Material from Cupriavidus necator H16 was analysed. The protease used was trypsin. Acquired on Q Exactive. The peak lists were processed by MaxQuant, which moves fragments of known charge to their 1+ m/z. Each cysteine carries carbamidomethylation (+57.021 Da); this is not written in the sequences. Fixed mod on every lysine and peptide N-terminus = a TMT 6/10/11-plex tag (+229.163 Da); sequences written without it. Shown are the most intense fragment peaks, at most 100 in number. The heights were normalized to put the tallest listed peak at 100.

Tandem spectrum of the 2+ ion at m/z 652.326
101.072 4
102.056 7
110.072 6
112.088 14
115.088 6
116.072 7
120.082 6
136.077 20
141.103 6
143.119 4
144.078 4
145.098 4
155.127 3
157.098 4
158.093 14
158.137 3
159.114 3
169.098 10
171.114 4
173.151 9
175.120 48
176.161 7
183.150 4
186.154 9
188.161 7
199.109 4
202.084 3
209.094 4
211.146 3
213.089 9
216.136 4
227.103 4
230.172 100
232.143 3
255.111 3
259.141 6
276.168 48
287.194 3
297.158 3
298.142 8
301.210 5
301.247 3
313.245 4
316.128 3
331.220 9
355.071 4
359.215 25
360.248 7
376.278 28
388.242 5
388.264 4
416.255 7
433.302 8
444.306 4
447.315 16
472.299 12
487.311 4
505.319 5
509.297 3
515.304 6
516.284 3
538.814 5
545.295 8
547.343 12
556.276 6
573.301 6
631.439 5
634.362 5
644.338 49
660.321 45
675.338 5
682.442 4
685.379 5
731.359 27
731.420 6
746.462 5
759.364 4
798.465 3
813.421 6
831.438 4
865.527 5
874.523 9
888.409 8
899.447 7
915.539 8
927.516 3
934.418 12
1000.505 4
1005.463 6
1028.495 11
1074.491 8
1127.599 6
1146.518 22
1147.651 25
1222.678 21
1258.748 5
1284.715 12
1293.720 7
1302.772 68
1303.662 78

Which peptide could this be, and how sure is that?
WEDAPAETR (very strong, 99%)

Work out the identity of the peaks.
102.056 → imm E
112.088 → imm R-NH3
158.093 → y1-NH3
175.120 → y1
230.172 → tag ion
259.141 → y2-NH3
276.168 → y2
298.142 → int(PAE)
416.255 → b1
545.295 → b2
556.276 → y5-NH3
573.301 → y5
644.338 → y6
660.321 → b3
731.359 → b4
759.364 → y7
888.409 → y8
899.447 → b6
1000.505 → a7
1028.495 → b7

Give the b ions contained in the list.
b1, b2, b3, b4, b6 and b7.

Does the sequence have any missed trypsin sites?
No.

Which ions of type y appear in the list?
y1, y2, y5, y6, y7 and y8.